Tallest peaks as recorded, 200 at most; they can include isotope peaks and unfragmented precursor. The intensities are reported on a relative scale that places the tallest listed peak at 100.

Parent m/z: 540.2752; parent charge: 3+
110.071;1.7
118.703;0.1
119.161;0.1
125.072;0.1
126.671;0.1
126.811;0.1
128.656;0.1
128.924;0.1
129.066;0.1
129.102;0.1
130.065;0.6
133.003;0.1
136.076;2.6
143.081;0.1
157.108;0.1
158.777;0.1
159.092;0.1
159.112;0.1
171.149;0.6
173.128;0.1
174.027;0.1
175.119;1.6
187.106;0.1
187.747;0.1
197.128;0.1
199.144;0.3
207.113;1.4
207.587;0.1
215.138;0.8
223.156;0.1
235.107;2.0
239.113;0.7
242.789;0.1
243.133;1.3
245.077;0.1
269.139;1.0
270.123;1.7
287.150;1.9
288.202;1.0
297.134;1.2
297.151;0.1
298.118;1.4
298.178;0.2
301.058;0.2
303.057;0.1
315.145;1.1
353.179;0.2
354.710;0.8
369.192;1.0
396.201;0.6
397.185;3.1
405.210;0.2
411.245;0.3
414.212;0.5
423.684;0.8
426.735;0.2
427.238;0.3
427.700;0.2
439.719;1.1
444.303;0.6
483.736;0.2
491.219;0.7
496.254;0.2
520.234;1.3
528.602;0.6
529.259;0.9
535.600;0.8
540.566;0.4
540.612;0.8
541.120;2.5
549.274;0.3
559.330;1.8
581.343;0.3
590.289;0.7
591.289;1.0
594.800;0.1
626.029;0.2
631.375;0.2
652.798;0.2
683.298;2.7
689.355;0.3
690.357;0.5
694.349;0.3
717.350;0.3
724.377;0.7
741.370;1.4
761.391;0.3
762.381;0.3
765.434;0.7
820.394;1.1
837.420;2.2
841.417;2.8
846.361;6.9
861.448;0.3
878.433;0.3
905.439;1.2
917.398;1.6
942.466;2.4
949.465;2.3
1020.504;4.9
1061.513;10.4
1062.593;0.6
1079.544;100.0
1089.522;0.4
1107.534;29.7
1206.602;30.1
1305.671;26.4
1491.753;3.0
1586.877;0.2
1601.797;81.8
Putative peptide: PLTVKYAYYDTER
Reliability: 90%
Runners-up: none
Mods: none
Elemental formula: C75H111N17O23
Matched intensity: 5%
Observed mass: 1617.804 Da
Cleavage: one end was not made by the enzyme
Residues the ladder does not order: P1-Y6, T11-E12
Peak annotations:
136.076: immonium Y
157.108: y1-H2O
175.119: y1
405.210: y3
423.684: y6++
520.234: y4
683.298: y5
846.361: y6
917.398: y7

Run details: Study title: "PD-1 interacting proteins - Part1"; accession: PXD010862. Organism: Mus musculus. Short-term expanded CD4+ T cells were lysed in n-dodecyl-β-maltoside buffer. Affinity purification was on Strep-Tactin beads with D-biotin elution, then tryptic digestion. Analysis was on an Orbitrap Fusion Lumos using DDA HCD for the spectral library and SWATH-MS for quantification. Conditions of this sample: material: CD4+ effector T cells; extract: Strep-Tactin affinity purification of PD-1 complexes. The proteins had been digested by trypsin. Acquired on Orbitrap Fusion Lumos. Processing: isotope clusters collapsed and converted to charge 1; other peaks left as measured.